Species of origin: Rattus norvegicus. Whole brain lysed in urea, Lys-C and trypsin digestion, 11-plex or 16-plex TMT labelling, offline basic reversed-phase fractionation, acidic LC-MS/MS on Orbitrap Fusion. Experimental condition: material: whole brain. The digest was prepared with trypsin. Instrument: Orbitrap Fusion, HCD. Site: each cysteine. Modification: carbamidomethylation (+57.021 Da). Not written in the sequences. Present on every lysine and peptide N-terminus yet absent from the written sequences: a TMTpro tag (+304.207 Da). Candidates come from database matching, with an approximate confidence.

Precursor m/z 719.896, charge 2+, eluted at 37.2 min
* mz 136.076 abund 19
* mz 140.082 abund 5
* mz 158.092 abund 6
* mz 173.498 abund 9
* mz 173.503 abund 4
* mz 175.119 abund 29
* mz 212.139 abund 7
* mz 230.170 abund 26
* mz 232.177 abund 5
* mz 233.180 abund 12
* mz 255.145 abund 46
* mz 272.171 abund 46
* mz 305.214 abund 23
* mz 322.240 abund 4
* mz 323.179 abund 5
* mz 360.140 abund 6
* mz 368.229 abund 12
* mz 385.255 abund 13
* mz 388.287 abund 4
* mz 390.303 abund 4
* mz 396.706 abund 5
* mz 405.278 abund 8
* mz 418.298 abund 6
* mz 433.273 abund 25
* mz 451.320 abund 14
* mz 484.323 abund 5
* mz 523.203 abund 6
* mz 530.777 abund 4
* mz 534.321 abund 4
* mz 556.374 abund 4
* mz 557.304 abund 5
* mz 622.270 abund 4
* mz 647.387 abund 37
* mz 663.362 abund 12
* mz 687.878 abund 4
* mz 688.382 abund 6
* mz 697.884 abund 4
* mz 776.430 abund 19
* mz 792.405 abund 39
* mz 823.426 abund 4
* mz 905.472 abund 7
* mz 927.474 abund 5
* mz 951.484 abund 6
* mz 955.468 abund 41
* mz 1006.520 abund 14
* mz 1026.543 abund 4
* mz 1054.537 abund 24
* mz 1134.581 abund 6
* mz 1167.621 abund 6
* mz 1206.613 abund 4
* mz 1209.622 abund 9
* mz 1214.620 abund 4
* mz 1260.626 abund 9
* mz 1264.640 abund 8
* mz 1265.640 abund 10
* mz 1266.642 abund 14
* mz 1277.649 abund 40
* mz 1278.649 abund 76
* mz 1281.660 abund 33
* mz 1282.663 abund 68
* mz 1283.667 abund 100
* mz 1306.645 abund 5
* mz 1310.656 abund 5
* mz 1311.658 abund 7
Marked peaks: 175.119: y1 +R | 272.171: y2 +P | 385.255: y3 +L | 484.323: y4 +V | 647.387: y5 +Y | 776.430: y6 +E | 905.472: y7 +E | 1006.520: y8 +T | 433.273: b1 +Q | 534.321: b2 +T | 663.362: b3 +E | 792.405: b4 +E | 955.468: b5 +Y | 1054.537: b6 +V | 1167.621: b7 +L | 158.092: y1-NH3 | 255.145: y2-NH3 | 368.229: y3-NH3 | 405.278: a1 | 927.474: a5 | 1026.543: a6 | 360.140: int(TEE) | 523.203: int(TEEY) | 136.076: Y immonium | 305.214: whole tag
Top hit: QTEEYVLPR, probability 0.99
Calculated mass: 1437.7788 Da
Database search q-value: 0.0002
Source protein: Glutamine-dependent NAD(+) synthetase (Nadsyn1, Q812E8)
Residues: 137-145
Organism: Rattus norvegicus
Neutral mass: 1437.777 Da
Residues the ladder does not order: none